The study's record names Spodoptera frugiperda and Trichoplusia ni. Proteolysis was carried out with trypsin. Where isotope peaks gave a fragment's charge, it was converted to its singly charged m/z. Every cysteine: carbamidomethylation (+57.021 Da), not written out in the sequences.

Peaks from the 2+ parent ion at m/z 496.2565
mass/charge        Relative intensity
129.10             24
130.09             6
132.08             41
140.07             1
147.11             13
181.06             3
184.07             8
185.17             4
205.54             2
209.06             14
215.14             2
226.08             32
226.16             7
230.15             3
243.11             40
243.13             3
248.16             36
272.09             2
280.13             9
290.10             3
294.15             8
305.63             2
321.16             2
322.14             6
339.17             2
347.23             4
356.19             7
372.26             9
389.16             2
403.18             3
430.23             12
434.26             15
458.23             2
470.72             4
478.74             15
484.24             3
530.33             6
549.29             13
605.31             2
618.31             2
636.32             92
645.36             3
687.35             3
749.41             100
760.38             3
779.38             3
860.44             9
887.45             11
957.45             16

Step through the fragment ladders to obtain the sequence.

Taking the precursor at m/z 496.2565 with its charge of 2+, we get a neutral mass of 990.498 Da.

We read the y series from the C-terminus, starting from water plus a proton (19.018):
y1 147.11: +128.09 = K
y2 248.16: +101.05 = T
y3 347.23: +99.07 = V
y4 434.26: +87.03 = S
y5 549.29: +115.03 = D
y6 636.32: +87.03 = S
y7 749.41: +113.09 = L/I
Taking the last y ion from MH+ leaves 242.10 = possibly N + Q

Starting from a proton (1.007), the b series reads from the N-terminus:
b2 243.11: +242.10 = possibly N + Q
b3 356.19: +113.08 = L/I

Sequence with mass gaps: {242.10}LSDSVTK. Any L could be I.

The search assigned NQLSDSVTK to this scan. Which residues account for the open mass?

NQ weighs 242.102, for the gap of 242.10.
Calculated mass 990.498 Da; observed 990.498 Da.

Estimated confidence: near certain, 99%
Fragment matches: 129.10 y1-H2O, 130.09 y1-NH3, 147.11 y1, 226.08 b2-NH3, 230.15 y2-H2O, 243.11 b2, 248.16 y2, 272.09 int(SDS-H2O), 290.10 int(SDS), 339.17 b3-NH3, 347.23 y3, 356.19 b3, 403.18 int(LSDS), 430.23 y8-H2O^2, 434.26 y4, 549.29 y5, 618.31 y6-H2O, 636.32 y6, 749.41 y7, 860.44 y8-NH3